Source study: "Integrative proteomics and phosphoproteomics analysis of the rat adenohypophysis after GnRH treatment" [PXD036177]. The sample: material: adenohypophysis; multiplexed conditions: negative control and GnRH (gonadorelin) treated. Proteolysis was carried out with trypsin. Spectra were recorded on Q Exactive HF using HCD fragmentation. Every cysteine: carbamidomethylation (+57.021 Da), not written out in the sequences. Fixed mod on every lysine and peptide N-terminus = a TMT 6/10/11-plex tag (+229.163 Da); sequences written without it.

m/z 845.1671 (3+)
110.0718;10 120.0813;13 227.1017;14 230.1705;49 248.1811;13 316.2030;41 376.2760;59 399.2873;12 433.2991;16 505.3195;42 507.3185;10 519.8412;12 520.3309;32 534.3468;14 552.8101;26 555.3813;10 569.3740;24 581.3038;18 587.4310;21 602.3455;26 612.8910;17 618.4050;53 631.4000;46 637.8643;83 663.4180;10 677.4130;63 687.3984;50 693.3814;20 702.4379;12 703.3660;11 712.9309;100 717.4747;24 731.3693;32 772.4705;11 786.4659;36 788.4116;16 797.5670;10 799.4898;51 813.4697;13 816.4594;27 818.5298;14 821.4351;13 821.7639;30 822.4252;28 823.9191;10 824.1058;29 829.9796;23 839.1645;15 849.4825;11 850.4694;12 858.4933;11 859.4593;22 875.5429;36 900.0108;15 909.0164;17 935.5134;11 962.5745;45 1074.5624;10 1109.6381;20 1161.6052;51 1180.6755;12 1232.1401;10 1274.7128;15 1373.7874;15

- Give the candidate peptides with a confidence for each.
  1) KPLPSGVSEAFSGTVIEK, near certain, 99%

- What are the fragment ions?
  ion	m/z
immonium F	120.0813
cleaved tag	230.1705
y1	376.2760
b3^2	399.2873
y2	505.3195
b6^2	519.8412
b7^2	569.3740
b1	587.4310
b8^2	612.8910
y3	618.4050
b9^2	677.4130
b10^2	712.9309
y4	717.4747
b11^2	786.4659
b3	797.5670
b12^2	829.9796
prec-H2O^3	839.1645
b13-H2O^2	849.4825
b13^2	858.4933
y6	875.5429
b14-H2O^2	900.0108
b14^2	909.0164
y7	962.5745
y8	1109.6381
y9	1180.6755

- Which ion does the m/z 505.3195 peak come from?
  The ion observed at m/z 505.3195 is y2. It represents the last 2 residues (EK), charge 1+.